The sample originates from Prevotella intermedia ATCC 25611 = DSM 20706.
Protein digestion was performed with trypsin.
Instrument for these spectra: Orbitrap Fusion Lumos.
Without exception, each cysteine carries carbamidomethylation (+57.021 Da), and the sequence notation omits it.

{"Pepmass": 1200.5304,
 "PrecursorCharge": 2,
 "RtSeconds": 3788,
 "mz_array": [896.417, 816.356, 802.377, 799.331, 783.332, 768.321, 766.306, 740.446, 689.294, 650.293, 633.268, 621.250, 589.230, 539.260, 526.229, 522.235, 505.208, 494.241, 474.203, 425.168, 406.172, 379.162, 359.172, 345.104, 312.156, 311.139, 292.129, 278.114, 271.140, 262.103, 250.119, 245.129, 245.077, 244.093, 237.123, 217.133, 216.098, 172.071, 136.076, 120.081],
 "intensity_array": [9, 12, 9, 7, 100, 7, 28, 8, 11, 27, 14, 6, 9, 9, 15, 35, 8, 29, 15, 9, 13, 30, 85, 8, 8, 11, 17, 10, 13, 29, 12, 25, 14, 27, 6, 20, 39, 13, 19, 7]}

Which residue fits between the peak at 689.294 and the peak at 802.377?
The peaks are 113.083 apart, matching leucine or isoleucine (L/I) with residue mass 113.084.

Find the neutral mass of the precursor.
Mass (neutral) 2399.046 Da, computed as (m/z − 1.00728) × 2.

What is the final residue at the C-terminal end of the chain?
Aspartate, D.

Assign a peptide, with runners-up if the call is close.
1. SQYFYIDNDMINIPFNYQD: firm

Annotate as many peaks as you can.
783.332 is y6; 359.172 is internal PFN; 216.098 is b2; 522.235 is internal PFNY; 379.162 is b3; 262.103 is y2; 766.306 is y6-17; 650.293 is internal PFNYQ; 244.093 is y2-18; 245.129 is internal PF; 217.133 is internal PF-28; 136.076 is immonium Y; 292.129 is internal QY; 474.203 is internal YFY; 526.229 is b4; 245.077 is y2-17; 406.172 is internal NYQ; 250.119 is internal NY-28; 311.139 is internal YF; 689.294 is b5; 278.114 is internal NY; 425.168 is y3; 802.377 is b6; 896.417 is y7; 345.104 is internal DND; 120.081 is immonium F

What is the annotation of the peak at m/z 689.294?
The peak at m/z 689.294 is assigned to b5, which represents the first 5 residues (SQYFY), charge 1+.

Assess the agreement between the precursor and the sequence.
We calculate m/z 1200.5281, so the error is +1.9 ppm.

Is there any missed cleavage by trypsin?
Missed sites: 0.

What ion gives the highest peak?
The annotation at m/z 783.332 is y6, which stands for the last 6 residues (PFNYQD), charge 1+.